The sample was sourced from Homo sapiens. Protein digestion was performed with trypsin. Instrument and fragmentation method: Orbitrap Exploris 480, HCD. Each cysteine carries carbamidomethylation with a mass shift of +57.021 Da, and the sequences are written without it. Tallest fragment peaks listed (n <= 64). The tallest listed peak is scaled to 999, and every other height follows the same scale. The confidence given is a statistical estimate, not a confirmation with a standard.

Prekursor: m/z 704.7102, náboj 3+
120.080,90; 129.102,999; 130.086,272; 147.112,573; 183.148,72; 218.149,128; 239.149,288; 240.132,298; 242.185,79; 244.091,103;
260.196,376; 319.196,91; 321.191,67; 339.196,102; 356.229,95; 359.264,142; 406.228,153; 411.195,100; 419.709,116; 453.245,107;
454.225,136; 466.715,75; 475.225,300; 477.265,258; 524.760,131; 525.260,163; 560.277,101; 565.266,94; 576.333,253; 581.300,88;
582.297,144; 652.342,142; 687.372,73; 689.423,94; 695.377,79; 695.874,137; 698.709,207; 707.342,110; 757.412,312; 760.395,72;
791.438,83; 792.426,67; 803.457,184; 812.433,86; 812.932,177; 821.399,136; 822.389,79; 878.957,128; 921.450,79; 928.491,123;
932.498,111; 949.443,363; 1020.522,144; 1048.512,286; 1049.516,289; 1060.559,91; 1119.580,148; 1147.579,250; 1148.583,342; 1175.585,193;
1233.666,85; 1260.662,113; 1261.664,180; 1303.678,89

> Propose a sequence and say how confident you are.
QKVDQPLKDQENLVASTAK (99%)

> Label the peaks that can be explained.
m/z 147.11: y1
m/z 218.15: y2
m/z 319.20: y3
m/z 406.23: y4
m/z 477.27: y5
m/z 576.33: y6
m/z 689.42: y7
m/z 803.46: y8
m/z 932.50: y9
m/z 1060.56: y10
m/z 1175.59: y11
m/z 1303.68: y12
m/z 652.34: y12 2+
m/z 757.41: y14 2+
m/z 878.96: y16 2+
m/z 928.49: y17 2+
m/z 356.23: b3
m/z 129.10: y1-H2O
m/z 130.09: y1-NH3
m/z 812.43: y15-H2O 2+
m/z 812.93: y15-NH3 2+
m/z 239.15: b2-H2O
m/z 240.13: b2-NH3
m/z 120.08: b2-H2O 2+
m/z 453.25: b4-H2O
m/z 454.23: b4-NH3
m/z 581.30: b5-H2O
m/z 791.44: b7-H2O
m/z 792.43: b7-NH3
m/z 760.40: b13-NH3 2+
m/z 698.71: precursor-H2O 3+
m/z 242.19: int. LK
m/z 244.09: int. DQ
Likely co-fragmented peptide: RTNSTFNQVVLK/2 at m/z 703.89, with y2 260.20, y3 359.26, b5 560.28, b6 707.34, b8 949.44, b9 1048.51, b10 1147.58, b11 1260.66